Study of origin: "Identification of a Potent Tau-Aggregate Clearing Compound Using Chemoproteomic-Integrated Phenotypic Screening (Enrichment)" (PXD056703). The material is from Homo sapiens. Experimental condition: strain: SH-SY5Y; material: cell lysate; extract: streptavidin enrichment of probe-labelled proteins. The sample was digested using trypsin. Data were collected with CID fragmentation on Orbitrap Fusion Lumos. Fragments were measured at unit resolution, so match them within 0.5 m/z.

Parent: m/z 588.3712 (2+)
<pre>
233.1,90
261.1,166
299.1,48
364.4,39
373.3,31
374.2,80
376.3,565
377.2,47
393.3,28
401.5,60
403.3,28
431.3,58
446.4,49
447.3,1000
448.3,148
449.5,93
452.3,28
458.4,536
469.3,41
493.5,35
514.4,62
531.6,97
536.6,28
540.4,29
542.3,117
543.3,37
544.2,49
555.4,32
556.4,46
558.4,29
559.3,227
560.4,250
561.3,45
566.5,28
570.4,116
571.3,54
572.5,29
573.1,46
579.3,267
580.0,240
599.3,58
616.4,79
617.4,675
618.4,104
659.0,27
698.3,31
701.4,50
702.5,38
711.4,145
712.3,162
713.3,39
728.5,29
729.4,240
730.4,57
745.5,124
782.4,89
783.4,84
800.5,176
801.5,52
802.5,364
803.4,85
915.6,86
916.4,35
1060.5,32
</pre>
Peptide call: LFLGQGLAK[+229.1629] (very strong)
PTMs: a TMT 6/10/11-plex tag on K9
Molecular formula: C53[13C]4H95N12[15N]O13
Theoretical neutral mass: 1174.7277 Da
Precursor error: +0.1 ppm
Matched intensity: 81%
Backbone bonds with an ion: 7 of 8
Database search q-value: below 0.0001
Measured neutral mass: 1174.728 Da
Peak annotations: 447.3 y2; 617.4 y4; 376.3 y1; 458.4 y7++; 802.5 y6; 579.3 precursor-H2O++; 560.4 y3; 729.4 b7; 559.3 b5; 800.5 b8; 261.1 b2; 712.3 b7-NH3; 448.3 y2 M+1; 711.4 b7-H2O; 745.5 y5; 542.3 b5-NH3; 618.4 y4 M+1; 233.1 a2; 782.4 b8-H2O; 915.6 y7; 803.4 y6 M+1; 374.2 b3; 616.4 b6; 431.3 b4; 599.3 b6-NH3; 730.4 b7 M+1; 801.5 b8 M+1; 701.4 a7; 377.2 y1 M+1; 561.3 y3 M+1; 713.3 b7-NH3 M+1; 543.3 b5-NH3 M+1; 916.4 y7 M+1; 373.3 y5++; 728.5 y5-NH3; 403.3 a4